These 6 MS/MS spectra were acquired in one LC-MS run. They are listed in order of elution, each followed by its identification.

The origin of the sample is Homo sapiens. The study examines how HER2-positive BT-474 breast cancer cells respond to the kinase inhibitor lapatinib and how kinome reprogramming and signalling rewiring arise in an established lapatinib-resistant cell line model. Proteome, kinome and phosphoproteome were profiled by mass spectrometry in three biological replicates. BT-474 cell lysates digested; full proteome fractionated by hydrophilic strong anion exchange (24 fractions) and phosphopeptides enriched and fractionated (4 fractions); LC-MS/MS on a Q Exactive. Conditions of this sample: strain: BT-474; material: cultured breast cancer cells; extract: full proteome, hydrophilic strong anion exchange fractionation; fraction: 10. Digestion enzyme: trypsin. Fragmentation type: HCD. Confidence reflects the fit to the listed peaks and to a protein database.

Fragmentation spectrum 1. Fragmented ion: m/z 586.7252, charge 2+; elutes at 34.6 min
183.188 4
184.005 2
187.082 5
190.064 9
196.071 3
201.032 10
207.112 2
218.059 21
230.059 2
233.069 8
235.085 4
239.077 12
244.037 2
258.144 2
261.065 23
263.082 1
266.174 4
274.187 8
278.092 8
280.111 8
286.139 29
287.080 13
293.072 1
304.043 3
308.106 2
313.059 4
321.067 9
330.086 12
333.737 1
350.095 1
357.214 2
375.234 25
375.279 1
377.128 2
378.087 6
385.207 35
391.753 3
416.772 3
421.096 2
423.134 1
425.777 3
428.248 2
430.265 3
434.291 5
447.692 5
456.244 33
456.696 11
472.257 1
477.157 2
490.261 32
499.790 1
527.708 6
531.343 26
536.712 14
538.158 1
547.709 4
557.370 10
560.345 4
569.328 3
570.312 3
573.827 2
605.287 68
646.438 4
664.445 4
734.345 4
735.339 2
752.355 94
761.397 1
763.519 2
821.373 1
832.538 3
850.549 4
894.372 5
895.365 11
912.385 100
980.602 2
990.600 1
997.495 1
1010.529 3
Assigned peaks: 274.187 y2; 375.234 y3; 490.261 y4; 605.287 y5; 752.355 y6; 912.385 y7; 456.696 y7++; 536.712 y8++; 261.065 b2; 421.096 b3; 734.345 y6-H2O; 894.372 y7-H2O; 895.365 y7-NH3; 447.692 y7-H2O++; 527.708 y8-H2O++; 233.069 a2; 280.111 int(C[Carbamidomethyl]F-CO); 293.072 int(C[Carbamidomethyl]C[Carbamidomethyl]-CO); 308.106 int(C[Carbamidomethyl]F); 321.067 int(C[Carbamidomethyl]C[Carbamidomethyl]); 423.134 int(C[Carbamidomethyl]FD); 538.158 int(C[Carbamidomethyl]FDD)
Hits: {"[Carbamyl]-GC[Carbamidomethyl]C[Carbamidomethyl]FDDTVR": "high"}
Modifications: carbamylation on the N-terminus, carbamidomethylation on C2 and carbamidomethylation on C3
Precursor error: -2.4 ppm

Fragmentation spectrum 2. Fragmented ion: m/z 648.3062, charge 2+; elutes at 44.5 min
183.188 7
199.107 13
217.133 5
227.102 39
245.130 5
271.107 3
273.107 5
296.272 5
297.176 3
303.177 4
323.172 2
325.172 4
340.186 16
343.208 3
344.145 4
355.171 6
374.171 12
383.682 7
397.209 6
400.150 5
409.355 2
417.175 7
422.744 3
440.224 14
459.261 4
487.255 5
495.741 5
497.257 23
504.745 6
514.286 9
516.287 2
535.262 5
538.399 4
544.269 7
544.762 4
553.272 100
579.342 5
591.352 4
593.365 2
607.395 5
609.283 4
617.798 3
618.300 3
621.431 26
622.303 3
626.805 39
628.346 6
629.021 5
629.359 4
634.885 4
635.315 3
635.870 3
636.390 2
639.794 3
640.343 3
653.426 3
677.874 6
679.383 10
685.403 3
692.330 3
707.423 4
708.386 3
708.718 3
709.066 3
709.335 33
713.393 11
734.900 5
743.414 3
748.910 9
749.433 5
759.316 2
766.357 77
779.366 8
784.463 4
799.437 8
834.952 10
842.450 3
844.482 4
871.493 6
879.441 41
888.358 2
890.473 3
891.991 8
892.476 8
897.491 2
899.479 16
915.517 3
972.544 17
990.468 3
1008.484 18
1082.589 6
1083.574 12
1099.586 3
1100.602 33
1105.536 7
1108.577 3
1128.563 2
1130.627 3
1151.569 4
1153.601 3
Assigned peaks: 303.177 y2; 497.257 y4; 709.335 y6; 355.171 y6++; 766.357 y7; 383.682 y7++; 879.441 y8; 440.224 y8++; 1008.484 y9; 504.745 y9++; 1105.536 y10; 553.272 y10++; 417.175 b3; 990.468 y9-H2O; 495.741 y9-H2O++; 544.269 y10-H2O++; 544.762 y10-NH3++; 639.794 prec-NH3++; 199.107 int(PE-CO); 227.102 int(PE); 340.186 int(PEL); 397.209 int(PELG); 609.283 int(PELGPD)
Hits: {"[Carbamyl]-FPELGPDGHQR": "high"}
Modifications: carbamylation on the N-terminus
Precursor error: -5.9 ppm

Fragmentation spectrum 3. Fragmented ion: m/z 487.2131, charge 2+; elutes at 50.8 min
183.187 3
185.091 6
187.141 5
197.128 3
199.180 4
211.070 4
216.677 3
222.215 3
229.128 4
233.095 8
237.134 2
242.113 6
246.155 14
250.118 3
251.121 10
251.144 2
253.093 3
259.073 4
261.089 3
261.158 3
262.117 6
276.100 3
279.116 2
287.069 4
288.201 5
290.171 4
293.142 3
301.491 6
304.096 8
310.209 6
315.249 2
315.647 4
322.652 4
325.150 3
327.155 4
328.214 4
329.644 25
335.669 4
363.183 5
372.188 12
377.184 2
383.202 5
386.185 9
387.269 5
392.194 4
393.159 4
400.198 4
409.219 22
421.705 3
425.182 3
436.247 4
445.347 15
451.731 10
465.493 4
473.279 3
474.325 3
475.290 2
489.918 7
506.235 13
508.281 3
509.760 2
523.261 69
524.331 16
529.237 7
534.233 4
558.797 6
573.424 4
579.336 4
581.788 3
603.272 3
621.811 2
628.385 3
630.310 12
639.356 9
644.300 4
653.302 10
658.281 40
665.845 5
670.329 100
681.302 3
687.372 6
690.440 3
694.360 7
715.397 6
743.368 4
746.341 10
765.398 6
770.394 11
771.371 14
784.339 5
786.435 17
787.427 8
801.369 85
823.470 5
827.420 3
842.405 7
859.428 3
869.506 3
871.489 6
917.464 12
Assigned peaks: 246.155 y2; 409.219 y3; 523.261 y4; 670.329 y5; 335.669 y5++; 801.369 y6; 304.096 b2; 229.128 y2-NH3; 392.194 y3-NH3; 506.235 y4-NH3; 653.302 y5-NH3; 327.155 y5-NH3++; 784.339 y6-NH3; 276.100 a2; 251.121 int(MF-CO); 262.117 int(FN); 279.116 int(MF); 393.159 int(MFN); 425.182 int(FNY)
Hits: {"[Carbamyl]-EMFNYAR": "high"}
Modifications: carbamylation on the N-terminus
Precursor error: -0.7 ppm

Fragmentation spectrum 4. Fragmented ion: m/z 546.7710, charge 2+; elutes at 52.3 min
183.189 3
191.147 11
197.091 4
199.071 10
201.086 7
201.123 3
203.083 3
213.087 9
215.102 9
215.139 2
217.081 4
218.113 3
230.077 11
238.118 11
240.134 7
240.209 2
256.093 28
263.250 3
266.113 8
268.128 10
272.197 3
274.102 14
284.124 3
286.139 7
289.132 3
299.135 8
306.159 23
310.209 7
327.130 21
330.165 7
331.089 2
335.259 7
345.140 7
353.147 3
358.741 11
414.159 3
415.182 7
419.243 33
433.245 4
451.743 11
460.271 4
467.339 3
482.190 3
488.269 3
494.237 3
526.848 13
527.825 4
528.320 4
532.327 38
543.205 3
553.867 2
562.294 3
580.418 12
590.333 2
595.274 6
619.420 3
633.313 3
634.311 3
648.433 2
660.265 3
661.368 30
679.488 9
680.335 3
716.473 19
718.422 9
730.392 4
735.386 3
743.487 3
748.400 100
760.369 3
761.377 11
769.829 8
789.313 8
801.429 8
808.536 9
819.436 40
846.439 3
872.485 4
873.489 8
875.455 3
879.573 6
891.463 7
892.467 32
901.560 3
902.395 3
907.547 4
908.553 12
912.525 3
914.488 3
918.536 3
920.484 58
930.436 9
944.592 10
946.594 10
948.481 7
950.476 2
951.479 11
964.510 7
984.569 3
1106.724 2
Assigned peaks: 306.159 y2; 419.243 y3; 532.327 y4; 661.368 y5; 748.400 y6; 819.436 y7; 920.484 y8; 274.102 b2; 345.140 b3; 289.132 y2-NH3; 730.392 y6-H2O; 801.429 y7-H2O; 451.743 y8-H2O++; 256.093 b2-H2O; 327.130 b3-H2O; 414.159 b4-H2O; 543.205 b5-H2O; 199.071 int(SE-H2O); 217.081 int(SE); 330.165 int(SEL)
Hits: {"[Carbamyl]-ETASELLMR": "high"}
Modifications: carbamylation on the N-terminus
Precursor error: -0.6 ppm

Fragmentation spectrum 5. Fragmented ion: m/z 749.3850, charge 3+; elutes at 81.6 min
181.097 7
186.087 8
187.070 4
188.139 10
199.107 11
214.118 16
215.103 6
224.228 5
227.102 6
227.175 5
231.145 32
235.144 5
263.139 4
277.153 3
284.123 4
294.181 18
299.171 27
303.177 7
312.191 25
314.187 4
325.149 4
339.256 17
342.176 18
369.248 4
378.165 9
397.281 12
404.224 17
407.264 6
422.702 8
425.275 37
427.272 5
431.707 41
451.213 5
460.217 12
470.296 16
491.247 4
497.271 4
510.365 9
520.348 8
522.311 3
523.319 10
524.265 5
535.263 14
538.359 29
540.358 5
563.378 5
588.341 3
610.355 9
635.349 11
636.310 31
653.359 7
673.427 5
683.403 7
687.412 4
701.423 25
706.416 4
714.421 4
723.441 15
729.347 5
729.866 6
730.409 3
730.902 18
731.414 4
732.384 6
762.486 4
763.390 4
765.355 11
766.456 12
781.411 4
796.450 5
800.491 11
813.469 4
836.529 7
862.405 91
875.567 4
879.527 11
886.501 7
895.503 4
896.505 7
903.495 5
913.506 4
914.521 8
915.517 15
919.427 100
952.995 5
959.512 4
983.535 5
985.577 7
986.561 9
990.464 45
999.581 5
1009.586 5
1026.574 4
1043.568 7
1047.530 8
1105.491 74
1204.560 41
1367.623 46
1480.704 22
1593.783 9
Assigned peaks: 303.177 y2; 404.224 y3; 535.263 y4; 636.310 y5; 765.355 y6; 862.405 y7; 431.707 y7++; 919.427 y8; 460.217 y8++; 990.464 y9; 1105.491 y10; 1204.560 y11; 1367.623 y12; 1480.704 y13; 1593.783 y14; 952.995 y17++; 214.118 b2; 342.176 b3; 653.359 b6; 879.527 b8; 422.702 y7-H2O++; 451.213 y8-H2O++; 325.149 b3-NH3; 635.349 b6-H2O; 181.097 int(PT-H2O); 186.087 int(GQ); 187.070 int(DA); 199.107 int(PT); 215.103 int(VD); 227.102 int(PE); 227.175 int(LL); 235.144 int(YV-CO); 263.139 int(YV); 277.153 int(LY); 284.123 int(GPE); 294.181 int(PTL-H2O); 312.191 int(PTL); 378.165 int(YVD); 425.275 int(PTLL); 491.247 int(LYVD); 538.359 int(PTLLL); 701.423 int(PTLLLY)
Hits: {"[Carbamyl]-IGQPTLLLYVDAGPETMTQR": "high"}
Modifications: carbamylation on the N-terminus
Precursor error: -3.6 ppm

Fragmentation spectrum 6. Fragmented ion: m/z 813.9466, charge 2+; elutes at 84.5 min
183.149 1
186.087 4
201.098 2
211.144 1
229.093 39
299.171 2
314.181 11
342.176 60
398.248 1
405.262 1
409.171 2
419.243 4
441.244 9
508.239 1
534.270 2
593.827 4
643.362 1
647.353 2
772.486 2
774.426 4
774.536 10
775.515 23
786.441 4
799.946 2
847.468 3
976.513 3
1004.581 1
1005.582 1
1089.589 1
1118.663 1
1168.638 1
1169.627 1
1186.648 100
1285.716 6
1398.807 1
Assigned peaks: 419.243 y3; 534.270 y4; 647.353 y5; 847.468 y7; 976.513 y8; 1089.589 y9; 1186.648 y10; 593.827 y10++; 1285.716 y11; 643.362 y11++; 1398.807 y12; 229.093 b2; 342.176 b3; 441.244 b4; 1168.638 y10-H2O; 1169.627 y10-NH3; 201.098 a2; 314.181 a3; 183.149 int(PL-CO); 211.144 int(PL)
Hits: {"[Carbamyl]-GQLVPLETVLDMLR": "high"}
Modifications: carbamylation on the N-terminus
Precursor error: -1.5 ppm